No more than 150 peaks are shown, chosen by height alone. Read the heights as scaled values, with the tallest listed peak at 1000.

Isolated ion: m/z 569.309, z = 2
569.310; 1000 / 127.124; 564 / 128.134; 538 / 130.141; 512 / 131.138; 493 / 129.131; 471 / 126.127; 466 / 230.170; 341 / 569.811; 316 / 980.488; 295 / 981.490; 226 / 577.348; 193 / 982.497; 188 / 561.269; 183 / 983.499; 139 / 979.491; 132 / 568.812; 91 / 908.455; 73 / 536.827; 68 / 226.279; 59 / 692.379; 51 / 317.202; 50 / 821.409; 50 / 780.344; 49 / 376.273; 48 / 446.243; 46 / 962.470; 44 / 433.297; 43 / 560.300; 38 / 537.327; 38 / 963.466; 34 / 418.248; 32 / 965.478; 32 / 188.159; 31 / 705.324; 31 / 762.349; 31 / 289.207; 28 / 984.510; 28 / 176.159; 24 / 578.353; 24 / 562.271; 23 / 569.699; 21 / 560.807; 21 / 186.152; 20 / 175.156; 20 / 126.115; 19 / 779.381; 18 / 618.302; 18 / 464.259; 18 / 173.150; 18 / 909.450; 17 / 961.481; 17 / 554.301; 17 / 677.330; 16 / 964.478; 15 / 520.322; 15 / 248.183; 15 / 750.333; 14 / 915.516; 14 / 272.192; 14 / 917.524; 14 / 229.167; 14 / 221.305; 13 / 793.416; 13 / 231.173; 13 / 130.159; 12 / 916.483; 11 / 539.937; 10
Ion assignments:
reporter	126.115
reporter	126.127
reporter	127.124
reporter	128.134
reporter	129.131
reporter	130.141
reporter	131.138
tag ion	230.170
tag ion iso1	231.173
a_1	289.207
b_1	317.202
y_1	376.273
a_2	418.248
y_2	433.297
b_2	446.243
y_3	520.322
p-H2O^2	560.300
p-H2O^2 iso1	560.807
b_3	561.269
b_3 iso1	562.271
p^2	569.310
p^2 iso1	569.811
y_4	577.348
y_4 iso1	578.353
b_4	618.302
a_5	677.330
y_5	692.379
b_5	705.324
b_6	762.349
y_6	821.409
Candidate: [TMT6plex]-SEDGSGK[TMT6plex]
Assignment confidence: almost certain, 99%
PTMs: a TMT 6/10/11-plex tag on the N-terminus and a TMT 6/10/11-plex tag on K7; Formula: C41[13C]8H82N10[15N]2O18; Intensity explained: 75%; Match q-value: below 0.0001; Neutral mass: 1136.603 Da

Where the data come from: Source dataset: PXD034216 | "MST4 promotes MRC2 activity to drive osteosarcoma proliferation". The biological material was derived from Homo sapiens. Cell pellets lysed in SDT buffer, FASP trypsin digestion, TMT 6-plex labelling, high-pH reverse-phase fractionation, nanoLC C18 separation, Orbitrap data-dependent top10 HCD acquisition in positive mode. Sample details: strain: SaOS-2; material: osteosarcoma cells; tmt mix: MST4 overexpression and empty vector control, three replicates each. Digestion: trypsin. Fragment spectra were generated by HCD and measured on Orbitrap Fusion.